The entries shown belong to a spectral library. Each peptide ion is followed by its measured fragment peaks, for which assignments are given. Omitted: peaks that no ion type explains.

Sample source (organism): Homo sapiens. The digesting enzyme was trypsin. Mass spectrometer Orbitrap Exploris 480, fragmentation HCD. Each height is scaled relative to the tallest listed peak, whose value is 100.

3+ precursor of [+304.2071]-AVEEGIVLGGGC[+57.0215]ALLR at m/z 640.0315
[112.087 1.83] "imm(R-NH3)",
[143.118 4.77] "int GI-CO",
[158.092 2.17] "y1-NH3",
[171.113 2.37] "int GI",
[175.119 11.18] "y1",
[259.094 2.11] "int EE",
[288.203 2.60] "y2",
[305.214 3.13] "whole tag",
[316.115 2.43] "int EEG",
[376.252 10.95] "b1",
[384.261 2.28] "y3-NH3",
[472.325 2.91] "y4",
[475.318 16.43] "b2",
[604.362 25.63] "b3",
[632.356 5.01] "y5",
[689.377 5.43] "y6",
[733.403 14.25] "b4",
[746.397 19.56] "y7",
[772.422 2.59] "b5-H2O",
[786.396 2.30] "y8-NH3",
[790.426 100.00] "b5",
[803.419 96.09] "y8",
[875.518 13.68] "a6",
[885.507 2.02] "b6-H2O",
[903.510 38.67] "b6",
[916.503 37.06] "y9",
[1002.573 9.17] "b7",
[1015.577 11.38] "y10"
Probability: 0.99

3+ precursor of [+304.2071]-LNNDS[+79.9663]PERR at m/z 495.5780
[112.087 21.95] "imm(R-NH3)",
[158.093 5.30] "y1-NH3",
[166.114 35.57] "y2++",
[175.119 69.73] "y1",
[270.648 8.54] "y4-NH3++",
[279.161 39.97] "y4++",
[305.214 21.11] "whole tag",
[313.672 32.84] "y5-H3PO4++",
[331.220 15.59] "y2",
[390.304 11.32] "a1",
[418.298 28.66] "b1",
[443.236 14.34] "y3-NH3",
[462.917 100.00] "prec-H3PO4+++",
[485.227 9.79] "y8-H3PO4++",
[532.341 26.20] "b2",
[540.286 10.65] "y4-NH3",
[557.317 8.00] "y4",
[626.336 13.79] "y5-H3PO4",
[646.386 7.18] "b3",
[761.412 11.64] "b4",
[830.434 9.42] "b5-H3PO4",
[969.452 7.20] "y8-H3PO4",
[1056.521 6.11] "b7-H3PO4"
Probability: 0.99